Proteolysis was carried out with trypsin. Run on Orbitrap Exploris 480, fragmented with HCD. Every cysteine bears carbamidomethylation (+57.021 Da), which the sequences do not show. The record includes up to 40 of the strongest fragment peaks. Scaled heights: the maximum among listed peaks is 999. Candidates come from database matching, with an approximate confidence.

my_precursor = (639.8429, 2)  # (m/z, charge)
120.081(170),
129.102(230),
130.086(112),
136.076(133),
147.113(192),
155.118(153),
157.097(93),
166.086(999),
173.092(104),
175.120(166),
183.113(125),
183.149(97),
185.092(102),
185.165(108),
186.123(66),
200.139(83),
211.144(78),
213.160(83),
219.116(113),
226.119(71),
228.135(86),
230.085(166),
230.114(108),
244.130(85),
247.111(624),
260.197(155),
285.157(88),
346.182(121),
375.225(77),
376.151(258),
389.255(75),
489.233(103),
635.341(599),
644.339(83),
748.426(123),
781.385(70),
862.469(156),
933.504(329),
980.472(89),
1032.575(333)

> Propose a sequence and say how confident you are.
VM[+15.9949]VANLPYDLK
Assignment confidence: 0.99

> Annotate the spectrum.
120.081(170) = unknown,
129.102(230) = y1-H2O,
130.086(112) = y1-NH3,
136.076(133) = imm Y,
147.113(192) = y1,
155.118(153) = unknown,
157.097(93) = unknown,
166.086(999) = unknown,
173.092(104) = unknown,
175.120(166) = unknown,
183.113(125) = b2-CH4SO,
183.149(97) = internal LP-CO,
185.092(102) = unknown,
185.165(108) = unknown,
186.123(66) = unknown,
200.139(83) = internal NL-CO,
211.144(78) = internal LP,
213.160(83) = unknown,
219.116(113) = a2,
226.119(71) = unknown,
228.135(86) = internal NL,
230.085(166) = unknown,
230.114(108) = unknown,
244.130(85) = unknown,
247.111(624) = b2,
260.197(155) = y2,
285.157(88) = internal VAN,
346.182(121) = b3,
375.225(77) = y3,
376.151(258) = internal PYD,
389.255(75) = unknown,
489.233(103) = internal LPYD,
635.341(599) = y5,
644.339(83) = b6,
748.426(123) = y6,
781.385(70) = unknown,
862.469(156) = y7,
933.504(329) = y8,
980.472(89) = unknown,
1032.575(333) = y9

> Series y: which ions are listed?
y1, y2, y3, y5, y6, y7, y8 and y9.

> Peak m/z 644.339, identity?
That peak, m/z 644.339, is b6: the first 6 residues (VMVANL), charge 1+.

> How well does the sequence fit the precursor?
The mass error is +1.8 ppm, as the calculated m/z is 639.8418.

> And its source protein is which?
RRM domain-containing protein (SEUCBS140593_006842, A0ABP0C8I7, Sporothrix eucalyptigena), residues 233 to 243; number of other genes with the same peptide: 2.